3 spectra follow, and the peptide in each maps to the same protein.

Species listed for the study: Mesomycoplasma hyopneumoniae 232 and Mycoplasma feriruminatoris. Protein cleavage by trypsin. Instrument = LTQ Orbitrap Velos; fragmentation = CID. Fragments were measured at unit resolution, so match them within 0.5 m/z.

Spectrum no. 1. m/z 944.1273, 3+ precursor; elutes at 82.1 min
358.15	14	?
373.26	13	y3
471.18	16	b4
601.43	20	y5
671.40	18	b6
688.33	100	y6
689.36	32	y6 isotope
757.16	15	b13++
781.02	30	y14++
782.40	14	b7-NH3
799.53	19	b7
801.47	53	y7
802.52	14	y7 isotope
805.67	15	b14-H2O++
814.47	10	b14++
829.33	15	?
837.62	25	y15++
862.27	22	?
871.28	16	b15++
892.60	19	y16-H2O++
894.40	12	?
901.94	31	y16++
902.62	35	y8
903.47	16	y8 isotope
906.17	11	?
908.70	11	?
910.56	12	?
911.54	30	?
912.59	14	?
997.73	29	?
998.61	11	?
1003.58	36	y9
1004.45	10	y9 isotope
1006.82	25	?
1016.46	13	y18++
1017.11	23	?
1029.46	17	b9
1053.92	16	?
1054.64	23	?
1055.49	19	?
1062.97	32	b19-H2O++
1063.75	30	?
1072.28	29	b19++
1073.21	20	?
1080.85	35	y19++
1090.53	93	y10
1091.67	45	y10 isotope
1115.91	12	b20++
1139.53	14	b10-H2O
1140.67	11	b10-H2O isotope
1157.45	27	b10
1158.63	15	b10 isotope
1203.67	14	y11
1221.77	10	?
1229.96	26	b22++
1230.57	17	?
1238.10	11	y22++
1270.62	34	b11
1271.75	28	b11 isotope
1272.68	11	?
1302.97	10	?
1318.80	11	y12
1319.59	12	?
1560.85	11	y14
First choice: NLENSLQETQINQDISTTISNNPEK
Confidence: near certain

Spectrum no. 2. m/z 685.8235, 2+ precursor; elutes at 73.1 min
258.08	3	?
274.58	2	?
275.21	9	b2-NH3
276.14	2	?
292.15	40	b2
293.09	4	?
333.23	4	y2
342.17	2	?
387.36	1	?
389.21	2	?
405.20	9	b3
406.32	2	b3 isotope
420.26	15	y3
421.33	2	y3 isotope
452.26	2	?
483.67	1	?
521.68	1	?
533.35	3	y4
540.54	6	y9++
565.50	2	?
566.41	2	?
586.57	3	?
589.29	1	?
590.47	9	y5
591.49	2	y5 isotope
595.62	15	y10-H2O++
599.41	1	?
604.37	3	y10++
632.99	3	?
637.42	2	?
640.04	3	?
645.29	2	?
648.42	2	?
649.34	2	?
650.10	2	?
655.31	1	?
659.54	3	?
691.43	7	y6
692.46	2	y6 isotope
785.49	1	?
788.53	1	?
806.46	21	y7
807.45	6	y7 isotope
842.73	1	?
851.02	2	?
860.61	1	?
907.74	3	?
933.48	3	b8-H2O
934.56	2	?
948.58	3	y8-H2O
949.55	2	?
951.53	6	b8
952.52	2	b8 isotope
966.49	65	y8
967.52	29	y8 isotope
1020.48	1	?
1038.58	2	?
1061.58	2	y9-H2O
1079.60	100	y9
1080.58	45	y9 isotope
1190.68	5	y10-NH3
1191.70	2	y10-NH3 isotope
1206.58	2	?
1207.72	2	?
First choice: YQIC(+57.02)DTGLSWK
Confidence: near certain

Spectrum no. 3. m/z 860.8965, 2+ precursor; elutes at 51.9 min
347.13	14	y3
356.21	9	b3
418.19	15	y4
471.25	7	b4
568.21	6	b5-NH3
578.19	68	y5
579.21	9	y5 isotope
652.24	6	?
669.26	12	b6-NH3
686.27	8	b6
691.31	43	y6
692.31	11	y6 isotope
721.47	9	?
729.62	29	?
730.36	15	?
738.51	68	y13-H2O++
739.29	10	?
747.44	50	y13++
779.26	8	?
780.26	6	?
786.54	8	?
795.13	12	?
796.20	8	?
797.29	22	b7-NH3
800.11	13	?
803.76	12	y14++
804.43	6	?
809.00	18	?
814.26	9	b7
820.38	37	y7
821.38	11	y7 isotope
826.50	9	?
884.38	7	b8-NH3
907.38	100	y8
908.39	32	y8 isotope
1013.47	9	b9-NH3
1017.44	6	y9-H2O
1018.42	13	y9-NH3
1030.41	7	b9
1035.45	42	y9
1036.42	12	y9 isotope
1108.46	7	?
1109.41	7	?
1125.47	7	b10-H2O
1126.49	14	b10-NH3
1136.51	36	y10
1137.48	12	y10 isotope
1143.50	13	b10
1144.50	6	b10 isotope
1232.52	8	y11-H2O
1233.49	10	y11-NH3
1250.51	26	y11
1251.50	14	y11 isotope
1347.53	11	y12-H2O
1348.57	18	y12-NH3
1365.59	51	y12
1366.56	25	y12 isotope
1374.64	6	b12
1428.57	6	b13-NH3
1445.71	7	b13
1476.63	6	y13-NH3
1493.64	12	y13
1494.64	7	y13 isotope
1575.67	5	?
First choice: NLQDNTQSEIC(+57.02)AAEK
Confidence: near certain

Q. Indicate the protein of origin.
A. ATPase dynein-related AAA domain-containing protein (mhp696, Q5ZZL2, Mesomycoplasma hyopneumoniae).

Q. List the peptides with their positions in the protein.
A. NLENSLQETQINQDISTTISNNPEK (291-315), NLQDNTQSEICAAEK (441-455), YQICDTGLSWK (766-776).

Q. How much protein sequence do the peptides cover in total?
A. The peptides include 51 of the 867 residues of the protein (6%).